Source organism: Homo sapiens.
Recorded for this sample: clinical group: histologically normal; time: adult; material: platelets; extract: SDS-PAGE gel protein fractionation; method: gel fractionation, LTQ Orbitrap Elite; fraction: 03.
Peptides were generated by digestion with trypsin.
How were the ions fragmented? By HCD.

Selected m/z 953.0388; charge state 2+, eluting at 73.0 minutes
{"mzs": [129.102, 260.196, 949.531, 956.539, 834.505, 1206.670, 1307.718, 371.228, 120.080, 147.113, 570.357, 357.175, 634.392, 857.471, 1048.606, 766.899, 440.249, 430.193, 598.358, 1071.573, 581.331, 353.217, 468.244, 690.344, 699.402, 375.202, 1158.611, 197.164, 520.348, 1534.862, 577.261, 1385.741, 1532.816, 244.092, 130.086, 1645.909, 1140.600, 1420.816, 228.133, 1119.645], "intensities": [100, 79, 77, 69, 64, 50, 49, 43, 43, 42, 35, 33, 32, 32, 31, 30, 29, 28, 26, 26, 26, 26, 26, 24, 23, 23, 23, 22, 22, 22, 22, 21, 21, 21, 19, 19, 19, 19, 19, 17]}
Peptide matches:
1. KIENLTSAVN(deam)SLNFIIK 99%
Modified residues: deamidation on N10
Calculated monoisotopic mass: 1904.0619 Da
Bonds covered: 14 of 16
Protein match: Multimerin-1 (MMRN1, Q13201)
Protein positions: 677-693
Observed mass: 1904.063 Da
Matched peaks:
y_1 +K	147.113
y_2 +I	260.196
y_4 +FI	520.348
y_5 +N	634.392
y_7 +SL	834.505
y_8 +N(deam)	949.531
y_9 +V	1048.606
y_10 +A	1119.645
y_11 +S	1206.670
y_12 +T	1307.718
y_13 +L	1420.816
y_14 +N	1534.862
b_3 +KIE	371.228
b_5 +NL	598.358
b_6 +T	699.402
b_8 +SA	857.471
b_9 +V	956.539
b_10 +N(deam)	1071.573
b_11 +S	1158.611
b_13 +LN	1385.741
b_14 +F	1532.816
b_14 2+	766.899
b_15 +I	1645.909
y_1-H2O	129.102
y_1-NH3	130.086
b_3-H2O	353.217
b_4-NH3	468.244
b_5-NH3	581.331
b_11-H2O	1140.600
a_5	570.357
internal-NL	228.133
internal-EN	244.092
internal-IEN	357.175
internal-LNF	375.202
internal-N(deam)SLN	430.193
F immonium	120.080